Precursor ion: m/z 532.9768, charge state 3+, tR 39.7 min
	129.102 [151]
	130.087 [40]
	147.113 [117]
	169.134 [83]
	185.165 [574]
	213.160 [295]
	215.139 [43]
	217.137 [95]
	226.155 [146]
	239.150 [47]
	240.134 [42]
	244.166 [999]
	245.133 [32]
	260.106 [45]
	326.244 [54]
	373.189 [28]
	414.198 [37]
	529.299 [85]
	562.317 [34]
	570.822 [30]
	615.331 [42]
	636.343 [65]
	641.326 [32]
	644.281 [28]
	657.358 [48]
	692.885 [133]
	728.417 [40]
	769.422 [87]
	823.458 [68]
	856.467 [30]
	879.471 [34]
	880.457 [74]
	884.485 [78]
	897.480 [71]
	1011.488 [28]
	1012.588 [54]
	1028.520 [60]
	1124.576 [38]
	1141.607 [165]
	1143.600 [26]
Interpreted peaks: 147.113 y1; 244.166 y2; 529.299 y5; 657.358 y6; 884.485 y8; 1012.588 y9; 570.822 y10++; 636.343 y11++; 692.885 y12++; 213.160 b2; 326.244 b3; 129.102 y1-H2O; 130.087 y1-NH3; 226.155 y2-H2O; 185.165 a2; 217.137 int(LM-CO); 245.133 int(LM); 260.106 int(MQ); 373.189 int(LMQ); 414.198 int(QGLD)
Assignment: LVLMQKNLQGLDPK - 0.99
Molecular formula: C71H125N19O20S
From protein: Scavenger receptor class A member 3 (SCARA3, Q6AZY7)
Protein's organism: Homo sapiens
Neutral mass: 1595.909 Da
Stretches of unproven order: L1-V2, N7-L8, G10-D12

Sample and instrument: The sample originates from Homo sapiens. Peptides were generated by digestion with trypsin. The fragments were produced by HCD.